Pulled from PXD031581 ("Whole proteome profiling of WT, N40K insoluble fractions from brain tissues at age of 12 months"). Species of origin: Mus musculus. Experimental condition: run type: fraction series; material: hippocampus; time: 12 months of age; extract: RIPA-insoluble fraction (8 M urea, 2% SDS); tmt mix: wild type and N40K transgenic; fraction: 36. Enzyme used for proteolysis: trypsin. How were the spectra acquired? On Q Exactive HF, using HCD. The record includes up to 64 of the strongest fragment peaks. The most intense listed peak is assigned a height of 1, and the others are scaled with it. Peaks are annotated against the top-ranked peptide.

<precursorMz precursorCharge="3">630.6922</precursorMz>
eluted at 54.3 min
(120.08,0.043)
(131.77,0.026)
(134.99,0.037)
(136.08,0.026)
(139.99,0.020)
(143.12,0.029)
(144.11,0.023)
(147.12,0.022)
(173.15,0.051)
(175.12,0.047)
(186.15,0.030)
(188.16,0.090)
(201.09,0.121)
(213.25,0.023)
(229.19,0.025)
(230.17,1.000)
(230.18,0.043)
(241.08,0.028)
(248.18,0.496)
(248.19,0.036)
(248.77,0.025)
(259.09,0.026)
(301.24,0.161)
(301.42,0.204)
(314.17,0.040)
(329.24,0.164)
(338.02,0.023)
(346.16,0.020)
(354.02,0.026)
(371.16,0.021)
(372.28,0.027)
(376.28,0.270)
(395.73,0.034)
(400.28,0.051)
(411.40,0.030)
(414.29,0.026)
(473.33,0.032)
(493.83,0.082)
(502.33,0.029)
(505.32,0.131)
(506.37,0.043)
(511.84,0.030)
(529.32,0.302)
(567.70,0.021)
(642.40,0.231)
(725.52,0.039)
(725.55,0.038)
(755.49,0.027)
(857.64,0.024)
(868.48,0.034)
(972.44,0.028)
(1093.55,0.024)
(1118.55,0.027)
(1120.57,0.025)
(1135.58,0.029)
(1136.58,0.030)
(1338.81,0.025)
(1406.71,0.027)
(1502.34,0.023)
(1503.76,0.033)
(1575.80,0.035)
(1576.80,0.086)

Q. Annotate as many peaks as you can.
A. 376.28 [y1 +K[TMT6plex]], 505.32 [y2 +E], 395.73 [y4 2+ +ER], 1135.58 [y7 +SEE], 329.24 [b1 +[TMT6plex]-V], 400.28 [b2 +A], 529.32 [b3 +E], 642.40 [b4 +L], 755.49 [b5 +L], 1118.55 [y7-NH3], 301.24 [a1], 372.28 [a2], 314.17 [int(AEL)], 230.17 [intact tag], 1136.58 [y7 isotope]

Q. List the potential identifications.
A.
  [TMT6plex]-VAELLSEEEREK[TMT6plex] (0.99)